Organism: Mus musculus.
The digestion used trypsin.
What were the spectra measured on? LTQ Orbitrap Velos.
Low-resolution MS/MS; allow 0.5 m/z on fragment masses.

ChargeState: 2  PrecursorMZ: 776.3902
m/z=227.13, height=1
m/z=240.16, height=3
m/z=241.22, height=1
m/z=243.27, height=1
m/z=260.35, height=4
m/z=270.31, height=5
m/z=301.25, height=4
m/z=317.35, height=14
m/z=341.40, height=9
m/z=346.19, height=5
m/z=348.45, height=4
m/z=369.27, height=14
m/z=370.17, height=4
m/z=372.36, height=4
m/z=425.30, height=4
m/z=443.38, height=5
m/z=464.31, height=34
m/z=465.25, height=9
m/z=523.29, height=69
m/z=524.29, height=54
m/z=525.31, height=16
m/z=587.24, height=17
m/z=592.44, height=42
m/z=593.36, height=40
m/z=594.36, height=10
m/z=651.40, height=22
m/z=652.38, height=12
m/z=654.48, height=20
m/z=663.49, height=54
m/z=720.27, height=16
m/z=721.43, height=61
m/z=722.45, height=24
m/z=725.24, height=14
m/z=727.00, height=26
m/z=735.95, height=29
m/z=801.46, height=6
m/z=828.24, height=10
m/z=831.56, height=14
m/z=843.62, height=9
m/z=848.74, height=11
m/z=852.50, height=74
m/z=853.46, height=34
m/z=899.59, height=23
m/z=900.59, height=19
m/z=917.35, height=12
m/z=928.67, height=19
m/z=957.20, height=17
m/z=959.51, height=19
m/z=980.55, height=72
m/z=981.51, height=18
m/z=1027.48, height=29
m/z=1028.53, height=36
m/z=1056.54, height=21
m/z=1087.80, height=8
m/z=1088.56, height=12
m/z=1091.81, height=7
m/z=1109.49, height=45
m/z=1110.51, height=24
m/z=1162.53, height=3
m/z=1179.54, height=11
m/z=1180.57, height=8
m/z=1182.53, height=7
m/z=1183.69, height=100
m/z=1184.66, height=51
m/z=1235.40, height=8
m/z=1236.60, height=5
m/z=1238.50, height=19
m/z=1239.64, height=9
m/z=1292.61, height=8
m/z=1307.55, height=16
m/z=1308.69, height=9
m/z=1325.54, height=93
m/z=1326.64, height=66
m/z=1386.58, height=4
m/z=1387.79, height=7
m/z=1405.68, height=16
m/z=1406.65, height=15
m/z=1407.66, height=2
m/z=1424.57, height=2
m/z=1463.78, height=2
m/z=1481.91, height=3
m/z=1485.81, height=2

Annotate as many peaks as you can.
y2 +IK 260.35 | y3 +G 317.35 | y4 +F 464.31 | y5 +E 593.36 | y6 +Q 721.43 | y7 +M 852.50 | y8 +Q 980.55 | y9 +E 1109.49 | y10 +E 1238.50 | y11 +S 1325.54 | y11(2+) 663.49 | b2 +LI 227.13 | b4 +SE 443.38 | b7 +EQM 831.56 | b8 +Q 959.51 | b9 +E 1088.56 | b11 +FG 1292.61 | b12 +I 1405.68 | y2-NH3 243.27 | y11-H2O 1307.55 | y11-H2O(2+) 654.48 | b4-H2O 425.30 | b12-H2O 1387.79 | y4 isotope 465.25 | y5 isotope 594.36 | y6 isotope 722.45 | y7 isotope 853.46 | y8 isotope 981.51 | y9 isotope 1110.51 | y10 isotope 1239.64 | y11-H2O isotope 1308.69 | y11 isotope 1326.64 | b12 isotope 1406.65

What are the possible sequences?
{"LISEEQMQEFGIK": 0.99}

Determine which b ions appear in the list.
b2, b4, b7, b8, b9, b11 and b12.

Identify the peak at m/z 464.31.
m/z 464.31 is labelled y4, which refers to the last 4 residues (FGIK), charge 1+.

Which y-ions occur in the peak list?
y2, y3, y4, y5, y6, y7, y8, y9, y10 and y11.